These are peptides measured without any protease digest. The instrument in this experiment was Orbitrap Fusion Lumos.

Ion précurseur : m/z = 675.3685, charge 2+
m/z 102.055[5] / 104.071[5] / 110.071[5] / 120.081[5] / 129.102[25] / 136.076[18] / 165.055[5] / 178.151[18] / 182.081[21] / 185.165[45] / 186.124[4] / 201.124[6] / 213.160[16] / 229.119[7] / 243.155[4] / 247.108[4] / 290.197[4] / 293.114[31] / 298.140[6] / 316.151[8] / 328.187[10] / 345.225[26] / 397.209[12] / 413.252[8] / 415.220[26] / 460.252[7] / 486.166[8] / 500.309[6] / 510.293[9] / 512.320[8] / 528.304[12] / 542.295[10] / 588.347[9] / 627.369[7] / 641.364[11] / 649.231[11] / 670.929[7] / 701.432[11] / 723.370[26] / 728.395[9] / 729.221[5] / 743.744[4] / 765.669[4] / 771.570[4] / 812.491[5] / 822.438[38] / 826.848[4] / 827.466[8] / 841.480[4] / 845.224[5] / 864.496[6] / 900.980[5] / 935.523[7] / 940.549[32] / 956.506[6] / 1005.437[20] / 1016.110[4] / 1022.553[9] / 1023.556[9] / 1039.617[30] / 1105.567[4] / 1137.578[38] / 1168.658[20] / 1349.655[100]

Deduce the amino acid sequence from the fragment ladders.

In neutral form, the 2+ precursor at m/z 675.3685 has a mass of 1348.722 Da.

Beginning at water plus a proton (19.018), read the y ions from the C-terminus:
y1 182.081: +163.063 = Y
y ion 723.370: +541.289 = a gap that this step does not resolve
y ion 822.438: +99.068 = V
y ion 935.523: +113.085 = L/I
y ion 1022.553: +87.030 = S
y ion 1137.578: +115.025 = D
From the end of the y ladder to the whole peptide (MH+): 212.15 = a gap that may be L/I + V (this step gives no order)

b ladder as read from the N-terminus, with a proton (1.007) as the base:
b2 213.160: +212.153 = a gap that may be L/I + V (this step gives no order)
b3 328.187: +115.027 = D
b4 415.220: +87.033 = S
b5 528.304: +113.084 = L/I
b6 627.369: +99.065 = V
b8 812.491: +185.122 = a gap that may be G + K (this step gives no order)
b9 940.549: +128.058 = Q
b10 1039.617: +99.068 = V
b11 1168.658: +129.041 = E
Taking water and the last b ion from MH+ leaves 163.06 = Y

Putting the steps together: {212.153}DSLV{185.122}QVEY. This is not a full sequence. Read L as L or I.

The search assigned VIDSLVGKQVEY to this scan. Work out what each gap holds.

212.153: VI, 212.152 by calculation
185.122: GK, 185.116 by calculation
The whole peptide comes to 1348.724 Da, against 1348.722 measured.

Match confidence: high
Ions assigned:
| m/z | ion |
|---|---|
| 102.06 | imm. E |
| 136.08 | imm. Y |
| 182.08 | y1 |
| 185.17 | a2 |
| 186.12 | int. GK |
| 201.12 | int. SL |
| 213.16 | b2 |
| 229.12 | int. ID |
| 293.11 | y2-H2O |
| 298.14 | int. IDS-H2O |
| 316.15 | int. IDS |
| 328.19 | b3 |
| 397.21 | b4-H2O |
| 413.25 | int. VGKQ |
| 415.22 | b4 |
| 500.31 | a5 |
| 510.29 | b5-H2O |
| 528.30 | b5 |
| 627.37 | b6 |
| 723.37 | y6 |
| 812.49 | b8 |
| 822.44 | y7 |
| 935.52 | y8 |
| 940.55 | b9 |
| 1022.55 | y9 |
| 1023.56 | y9 13C |
| 1039.62 | b10 |
| 1137.58 | y10 |
| 1168.66 | b11 |